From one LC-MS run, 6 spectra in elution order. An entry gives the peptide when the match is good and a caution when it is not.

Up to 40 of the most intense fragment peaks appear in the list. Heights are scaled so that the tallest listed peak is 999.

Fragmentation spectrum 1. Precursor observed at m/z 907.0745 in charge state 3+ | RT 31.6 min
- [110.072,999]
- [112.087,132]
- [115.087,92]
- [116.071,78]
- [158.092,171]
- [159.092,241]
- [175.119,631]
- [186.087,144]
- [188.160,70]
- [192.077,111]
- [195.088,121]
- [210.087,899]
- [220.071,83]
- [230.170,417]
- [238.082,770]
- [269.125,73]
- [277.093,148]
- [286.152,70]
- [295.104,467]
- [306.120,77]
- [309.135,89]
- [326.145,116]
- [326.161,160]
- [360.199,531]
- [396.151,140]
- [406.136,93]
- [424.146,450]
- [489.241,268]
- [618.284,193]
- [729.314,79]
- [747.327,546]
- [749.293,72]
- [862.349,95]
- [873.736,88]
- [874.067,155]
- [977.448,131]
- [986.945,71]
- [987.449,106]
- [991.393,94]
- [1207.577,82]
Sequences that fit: {"[TMT6plex]-HGEWRPSYEK[Succinyl]EEDEEEGQR": "35%"}
Peak labels:
- [110.072,999] imm. H
- [112.087,132] imm. R-NH3
- [115.087,92] ?
- [116.071,78] ?
- [158.092,171] y(1)-NH3
- [159.092,241] imm. W
- [175.119,631] y(1)
- [186.087,144] int GQ
- [188.160,70] ?
- [192.077,111] ?
- [195.088,121] ?
- [210.087,899] ?
- [220.071,83] ?
- [230.170,417] tag ion
- [238.082,770] ?
- [269.125,73] ?
- [277.093,148] ?
- [286.152,70] y(2)-NH3
- [295.104,467] ?
- [306.120,77] ?
- [309.135,89] ?
- [326.145,116] ?
- [326.161,160] ?
- [360.199,531] y(3)
- [396.151,140] ?
- [406.136,93] ?
- [424.146,450] ?
- [489.241,268] y(4)
- [618.284,193] y(5)
- [729.314,79] y(6)-H2O
- [747.327,546] y(6)
- [749.293,72] ?
- [862.349,95] y(7)
- [873.736,88] ?
- [874.067,155] ?
- [977.448,131] ?
- [986.945,71] b(13) 2+
- [987.449,106] b(13) 2+ isotope
- [991.393,94] y(8)
- [1207.577,82] ?

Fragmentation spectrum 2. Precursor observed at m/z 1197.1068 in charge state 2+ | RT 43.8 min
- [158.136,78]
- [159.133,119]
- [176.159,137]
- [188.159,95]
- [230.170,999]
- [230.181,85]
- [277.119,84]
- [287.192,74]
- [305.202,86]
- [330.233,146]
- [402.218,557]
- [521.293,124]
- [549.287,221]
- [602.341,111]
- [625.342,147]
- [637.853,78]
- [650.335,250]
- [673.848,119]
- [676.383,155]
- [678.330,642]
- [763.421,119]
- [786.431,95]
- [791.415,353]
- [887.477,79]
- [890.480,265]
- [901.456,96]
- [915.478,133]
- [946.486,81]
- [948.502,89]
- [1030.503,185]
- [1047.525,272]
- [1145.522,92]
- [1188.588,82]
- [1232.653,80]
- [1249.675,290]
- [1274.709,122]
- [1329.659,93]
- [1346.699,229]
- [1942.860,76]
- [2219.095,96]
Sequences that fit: {"[TMT6plex]-GDFELVGQRN[Deamidated]ENQGK[TMT6plex]EN": "90%"}
Peak labels:
- [158.136,78] ?
- [159.133,119] ?
- [176.159,137] ?
- [188.159,95] ?
- [230.170,999] tag ion
- [230.181,85] ?
- [277.119,84] int FE
- [287.192,74] b(1)
- [305.202,86] ?
- [330.233,146] ?
- [402.218,557] b(2)
- [521.293,124] a(3)
- [549.287,221] b(3)
- [602.341,111] ?
- [625.342,147] ?
- [637.853,78] ?
- [650.335,250] a(4)
- [673.848,119] b(10) 2+
- [676.383,155] y(4)
- [678.330,642] b(4)
- [763.421,119] a(5)
- [786.431,95] y(5)-H2O
- [791.415,353] b(5)
- [887.477,79] ?
- [890.480,265] b(6)
- [901.456,96] y(6)-NH3
- [915.478,133] ?
- [946.486,81] ?
- [948.502,89] ?
- [1030.503,185] y(7)-NH3
- [1047.525,272] y(7)
- [1145.522,92] y(8)-NH3
- [1188.588,82] prec-NH3 2+
- [1232.653,80] ?
- [1249.675,290] ?
- [1274.709,122] ?
- [1329.659,93] b(10)-NH3
- [1346.699,229] b(10)
- [1942.860,76] ?
- [2219.095,96] ?

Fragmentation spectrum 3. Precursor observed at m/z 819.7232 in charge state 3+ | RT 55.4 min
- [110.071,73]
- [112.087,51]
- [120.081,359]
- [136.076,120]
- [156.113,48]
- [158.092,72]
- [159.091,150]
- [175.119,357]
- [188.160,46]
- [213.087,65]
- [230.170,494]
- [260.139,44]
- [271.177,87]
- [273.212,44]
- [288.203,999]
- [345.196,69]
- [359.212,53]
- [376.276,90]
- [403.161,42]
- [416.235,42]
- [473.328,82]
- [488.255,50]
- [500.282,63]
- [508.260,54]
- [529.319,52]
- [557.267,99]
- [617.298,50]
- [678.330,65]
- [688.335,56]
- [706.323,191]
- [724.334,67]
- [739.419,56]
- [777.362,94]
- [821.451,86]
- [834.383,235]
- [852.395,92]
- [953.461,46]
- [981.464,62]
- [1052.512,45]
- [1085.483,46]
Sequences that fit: not identified

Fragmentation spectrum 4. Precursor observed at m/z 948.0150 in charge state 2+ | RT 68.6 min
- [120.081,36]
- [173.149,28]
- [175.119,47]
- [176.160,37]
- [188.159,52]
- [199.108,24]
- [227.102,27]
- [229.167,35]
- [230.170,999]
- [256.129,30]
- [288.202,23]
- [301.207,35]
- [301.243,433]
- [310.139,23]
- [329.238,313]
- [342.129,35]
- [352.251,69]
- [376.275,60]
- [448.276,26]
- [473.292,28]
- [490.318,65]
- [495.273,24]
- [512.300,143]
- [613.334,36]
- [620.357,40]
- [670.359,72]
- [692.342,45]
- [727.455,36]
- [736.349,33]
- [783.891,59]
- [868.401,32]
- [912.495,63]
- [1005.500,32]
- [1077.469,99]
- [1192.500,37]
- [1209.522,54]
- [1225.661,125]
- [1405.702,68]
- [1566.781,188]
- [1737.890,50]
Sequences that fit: {"[TMT6plex]-VPEDLAEAITDNK[TMT6plex] plus a sodium ion in place of a proton (+21.982 Da), site not determined": "40%"}
Peak labels:
- [120.081,36] ?
- [173.149,28] ?
- [175.119,47] ?
- [176.160,37] ?
- [188.159,52] ?
- [199.108,24] int PE-CO
- [227.102,27] int PE
- [229.167,35] ?
- [230.170,999] tag ion
- [256.129,30] ?
- [288.202,23] ?
- [301.207,35] ?
- [301.243,433] a(1)
- [310.139,23] ?
- [329.238,313] b(1)
- [342.129,35] int PED
- [352.251,69] ?
- [376.275,60] y(1)
- [448.276,26] ?
- [473.292,28] y(2)-NH3
- [490.318,65] y(2)
- [495.273,24] ?
- [512.300,143] ?
- [613.334,36] y(9) 2+
- [620.357,40] ?
- [670.359,72] b(4)
- [692.342,45] ?
- [727.455,36] ?
- [736.349,33] ?
- [783.891,59] y(12) 2+
- [868.401,32] ?
- [912.495,63] y(6)
- [1005.500,32] ?
- [1077.469,99] ?
- [1192.500,37] ?
- [1209.522,54] ?
- [1225.661,125] y(9)
- [1405.702,68] b(11)
- [1566.781,188] y(12)
- [1737.890,50] ?

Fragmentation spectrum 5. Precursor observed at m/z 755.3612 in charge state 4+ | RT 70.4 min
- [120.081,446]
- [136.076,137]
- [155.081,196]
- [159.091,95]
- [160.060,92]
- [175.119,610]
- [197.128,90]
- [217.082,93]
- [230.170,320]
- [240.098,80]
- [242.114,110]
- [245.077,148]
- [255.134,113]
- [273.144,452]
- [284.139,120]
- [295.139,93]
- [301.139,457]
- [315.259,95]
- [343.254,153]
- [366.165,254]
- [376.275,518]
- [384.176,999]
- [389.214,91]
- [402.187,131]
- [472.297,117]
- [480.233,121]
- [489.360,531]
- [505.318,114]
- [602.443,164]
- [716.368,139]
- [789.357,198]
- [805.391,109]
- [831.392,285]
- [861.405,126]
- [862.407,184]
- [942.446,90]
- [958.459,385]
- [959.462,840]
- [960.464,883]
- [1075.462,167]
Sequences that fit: {"[TMT6plex]-IEEDDEDEDEQNDAAQGPWILK[TMT6plex] isolated at M+1": "55%", "[TMT6plex]-IEEDDEDEDEQN[Deamidated]DAAQGPWILK[TMT6plex]": "20%", "[TMT6plex]-IEEDDEDEDEQNDAAQ[Deamidated]GPWILK[TMT6plex]": "5%", "[TMT6plex]-IEEDDEDEDEQ[Deamidated]NDAAQGPWILK[TMT6plex]": "5%"}
The extra dalton could be deamidation or an isotope peak.
Peak labels, assuming the first:
- [120.081,446] ?
- [136.076,137] ?
- [155.081,196] ?
- [159.091,95] imm. W
- [160.060,92] ?
- [175.119,610] ?
- [197.128,90] ?
- [217.082,93] ?
- [230.170,320] tag ion
- [240.098,80] ?
- [242.114,110] ?
- [245.077,148] ?
- [255.134,113] ?
- [273.144,452] ?
- [284.139,120] ?
- [295.139,93] ?
- [301.139,457] ?
- [315.259,95] a(1)
- [343.254,153] b(1)
- [366.165,254] ?
- [376.275,518] y(1)
- [384.176,999] ?
- [389.214,91] ?
- [402.187,131] ?
- [472.297,117] b(2)
- [480.233,121] ?
- [489.360,531] y(2)
- [505.318,114] ?
- [602.443,164] y(3)
- [716.368,139] b(4)
- [789.357,198] ?
- [805.391,109] ?
- [831.392,285] b(5)
- [861.405,126] ?
- [862.407,184] ?
- [942.446,90] ?
- [958.459,385] ?
- [959.462,840] ?
- [960.464,883] ?
- [1075.462,167] b(7)

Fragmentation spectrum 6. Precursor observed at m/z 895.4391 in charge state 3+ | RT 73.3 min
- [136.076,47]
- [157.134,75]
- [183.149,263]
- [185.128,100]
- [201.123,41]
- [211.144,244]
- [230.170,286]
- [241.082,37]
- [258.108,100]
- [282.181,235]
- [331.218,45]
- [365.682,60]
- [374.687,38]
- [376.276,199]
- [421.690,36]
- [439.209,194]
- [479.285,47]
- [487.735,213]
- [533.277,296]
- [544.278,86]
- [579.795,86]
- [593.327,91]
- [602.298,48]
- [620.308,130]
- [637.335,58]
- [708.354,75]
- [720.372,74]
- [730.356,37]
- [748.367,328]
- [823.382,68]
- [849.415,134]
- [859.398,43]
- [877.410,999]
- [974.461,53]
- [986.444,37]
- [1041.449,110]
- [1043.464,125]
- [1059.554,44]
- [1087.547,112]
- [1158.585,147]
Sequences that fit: {"[+229.1629]-TSDSQEPLAIAADIGYDDNCK[+229.1629]": "90%"}
Peak labels:
- [136.076,47] imm. Y
- [157.134,75] int LA-CO
- [183.149,263] int PL-CO
- [185.128,100] int LA
- [201.123,41] ?
- [211.144,244] int PL
- [230.170,286] tag ion
- [241.082,37] ?
- [258.108,100] int QE
- [282.181,235] int PLA
- [331.218,45] b(1)
- [365.682,60] ?
- [374.687,38] ?
- [376.276,199] y(1)
- [421.690,36] ?
- [439.209,194] ?
- [479.285,47] y(2)
- [487.735,213] ?
- [533.277,296] b(3)
- [544.278,86] ?
- [579.795,86] ?
- [593.327,91] y(3)
- [602.298,48] b(4)-H2O
- [620.308,130] b(4)
- [637.335,58] ?
- [708.354,75] y(4)
- [720.372,74] a(5)
- [730.356,37] b(5)-H2O
- [748.367,328] b(5)
- [823.382,68] y(5)
- [849.415,134] a(6)
- [859.398,43] b(6)-H2O
- [877.410,999] b(6)
- [974.461,53] b(7)
- [986.444,37] y(6)
- [1041.449,110] ?
- [1043.464,125] y(7)
- [1059.554,44] a(8)
- [1087.547,112] b(8)
- [1158.585,147] b(9)

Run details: The sample material stems from Lathyrus oleraceus subsp. oleraceus. Conditions of this sample: material: seed protein isolate. The protein sample was treated with trypsin for digestion. Acquisition: HCD on Q Exactive.